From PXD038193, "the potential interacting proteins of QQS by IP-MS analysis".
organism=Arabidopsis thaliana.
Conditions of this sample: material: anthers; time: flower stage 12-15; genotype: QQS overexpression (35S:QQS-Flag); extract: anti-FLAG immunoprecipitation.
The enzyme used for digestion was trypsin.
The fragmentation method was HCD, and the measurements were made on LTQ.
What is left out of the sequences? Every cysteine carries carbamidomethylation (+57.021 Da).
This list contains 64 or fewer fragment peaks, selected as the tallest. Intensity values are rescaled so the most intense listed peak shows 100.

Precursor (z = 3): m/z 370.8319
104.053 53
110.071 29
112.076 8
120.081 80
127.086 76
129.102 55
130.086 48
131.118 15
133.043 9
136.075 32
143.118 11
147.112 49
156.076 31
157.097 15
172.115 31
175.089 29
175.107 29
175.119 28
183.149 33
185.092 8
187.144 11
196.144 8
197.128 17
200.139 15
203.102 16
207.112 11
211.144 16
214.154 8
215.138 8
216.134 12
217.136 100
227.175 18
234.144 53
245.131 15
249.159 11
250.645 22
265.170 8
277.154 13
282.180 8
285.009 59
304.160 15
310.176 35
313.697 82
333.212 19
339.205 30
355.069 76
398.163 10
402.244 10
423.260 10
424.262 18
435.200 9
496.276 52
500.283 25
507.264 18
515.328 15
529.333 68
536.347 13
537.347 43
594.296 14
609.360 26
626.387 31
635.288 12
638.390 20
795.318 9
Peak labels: M immonium = 104.05, y1 = 156.08, H immonium = 110.07, a2 = 175.09, y5 = 635.29, y6^2 = 398.16, C(cam) immonium = 133.04, y6 = 795.32
Leading candidate: AMLCDINHH
Confidence in the match: outside chance, 30%
Other contenders: none
Neutral mass: 1109.474 Da